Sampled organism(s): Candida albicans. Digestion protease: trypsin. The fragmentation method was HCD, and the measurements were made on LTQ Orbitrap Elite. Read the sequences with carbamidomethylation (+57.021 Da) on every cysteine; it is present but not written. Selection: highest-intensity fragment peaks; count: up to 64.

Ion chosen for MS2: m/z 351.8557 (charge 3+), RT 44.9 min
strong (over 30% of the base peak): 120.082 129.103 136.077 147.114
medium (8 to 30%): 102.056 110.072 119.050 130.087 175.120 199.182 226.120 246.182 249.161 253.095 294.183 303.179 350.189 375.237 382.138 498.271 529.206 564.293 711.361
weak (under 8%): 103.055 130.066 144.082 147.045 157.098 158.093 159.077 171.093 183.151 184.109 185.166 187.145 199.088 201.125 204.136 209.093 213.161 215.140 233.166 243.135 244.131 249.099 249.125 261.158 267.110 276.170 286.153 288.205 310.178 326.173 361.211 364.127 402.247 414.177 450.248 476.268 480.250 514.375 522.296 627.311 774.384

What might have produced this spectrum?
VDKFNFGAR (firm)

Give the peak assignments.
mz,ion
175.12,y1+
303.18,y3+
450.25,y4+
564.29,y5+
711.36,y6+
158.09,y1-NH3+
286.15,y3-NH3+
326.17,b3-NH3+
120.08,imm. F

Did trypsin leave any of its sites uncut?
Yes: after K3 (1 in all).

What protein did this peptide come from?
Uncharacterized protein (CAALFM_C208200WA, A0A1D8PI34), residues 28 to 36.